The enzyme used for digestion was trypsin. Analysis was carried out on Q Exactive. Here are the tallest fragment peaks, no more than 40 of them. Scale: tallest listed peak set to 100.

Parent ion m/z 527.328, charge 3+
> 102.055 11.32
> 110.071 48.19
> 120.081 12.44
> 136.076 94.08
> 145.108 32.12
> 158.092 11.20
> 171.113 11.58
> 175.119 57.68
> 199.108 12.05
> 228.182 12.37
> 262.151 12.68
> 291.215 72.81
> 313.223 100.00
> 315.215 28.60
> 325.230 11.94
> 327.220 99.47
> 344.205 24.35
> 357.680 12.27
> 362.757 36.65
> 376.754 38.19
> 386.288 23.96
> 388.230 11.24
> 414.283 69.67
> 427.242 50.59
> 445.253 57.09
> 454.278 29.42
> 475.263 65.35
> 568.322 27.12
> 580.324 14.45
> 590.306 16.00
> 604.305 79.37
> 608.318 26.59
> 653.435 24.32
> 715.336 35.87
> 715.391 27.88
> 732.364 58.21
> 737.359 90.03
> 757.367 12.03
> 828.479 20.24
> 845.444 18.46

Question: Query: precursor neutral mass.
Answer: Subtract 1.00728 from the m/z and multiply the result by 3: 1578.962 Da.

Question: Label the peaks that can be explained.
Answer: y1 = 291.215, y2 = 454.278, y3 = 568.322, y4 = 715.391, y5 = 828.479, b3 = 653.435, b3^2+ = 327.220, b4^2+ = 376.754, immonium H = 110.071, immonium F = 120.081, immonium Y = 136.076, intact tag = 145.108

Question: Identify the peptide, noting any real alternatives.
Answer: {"[iTRAQ4plex]-K[iTRAQ4plex]VHVIFNYK[iTRAQ4plex]": "firm"}